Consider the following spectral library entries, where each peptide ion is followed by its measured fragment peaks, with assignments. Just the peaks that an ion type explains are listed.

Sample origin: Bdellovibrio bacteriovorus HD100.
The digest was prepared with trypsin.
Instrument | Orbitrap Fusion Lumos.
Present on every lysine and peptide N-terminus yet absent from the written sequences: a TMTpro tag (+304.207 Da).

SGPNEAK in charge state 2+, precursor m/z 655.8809
[305.214,44] "whole tag"
[364.252,15] "a1"
[392.246,86] "b1"
[449.267,54] "b2"
[451.319,95] "y1"
[522.356,76] "y2"
[633.386,12] "y3-H2O"
[646.876,27] "precursor-H2O²⁺"
[647.369,39] "precursor-NH3²⁺"
[651.399,34] "y3"
[660.364,35] "b4"
[761.410,20] "a5"
[765.441,7] "y4"
[789.406,83] "b5"
[860.442,74] "b6"
[862.495,59] "y5"
[919.516,100] "y6"
Confidence: 99%